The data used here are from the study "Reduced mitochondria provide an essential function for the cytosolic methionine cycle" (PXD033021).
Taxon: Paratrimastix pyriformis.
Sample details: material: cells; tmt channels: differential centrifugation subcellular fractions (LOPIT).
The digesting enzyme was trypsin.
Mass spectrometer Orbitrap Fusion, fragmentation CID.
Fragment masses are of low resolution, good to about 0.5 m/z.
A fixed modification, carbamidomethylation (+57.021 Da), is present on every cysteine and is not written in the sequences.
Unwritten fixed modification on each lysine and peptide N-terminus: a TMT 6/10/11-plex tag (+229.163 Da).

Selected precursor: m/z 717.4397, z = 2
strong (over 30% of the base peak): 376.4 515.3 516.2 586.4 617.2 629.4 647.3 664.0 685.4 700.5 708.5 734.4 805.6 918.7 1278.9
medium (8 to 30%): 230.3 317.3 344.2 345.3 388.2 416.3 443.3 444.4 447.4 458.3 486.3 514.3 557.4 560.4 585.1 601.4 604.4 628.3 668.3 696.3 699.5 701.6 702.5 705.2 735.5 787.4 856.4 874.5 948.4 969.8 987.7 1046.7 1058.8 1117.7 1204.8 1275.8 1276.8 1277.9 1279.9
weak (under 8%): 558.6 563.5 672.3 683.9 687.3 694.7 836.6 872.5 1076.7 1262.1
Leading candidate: SAQLASSLAK 99%
Explained intensity: 43%; Backbone bonds with an ion: 9 of 9; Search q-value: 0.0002; Species: Paratrimastix pyriformis; Neutral mass: 1432.865 Da; Order not fixed by the main ion series: none
Annotation: 317.3 is b1; 376.4 is y1; 388.2 is b2; 447.4 is y2; 560.4 is y3; 601.4 is a4; 629.4 is b4; 647.3 is y4; 700.5 is b5; 701.6 is b5 13C; 708.5 is p-18^2; 734.4 is y5; 735.5 is y5 13C; 787.4 is b6; 805.6 is y6; 856.4 is b7-18; 874.5 is b7; 918.7 is y7; 987.7 is b8; 1046.7 is y8; 1058.8 is b9; 1117.7 is y9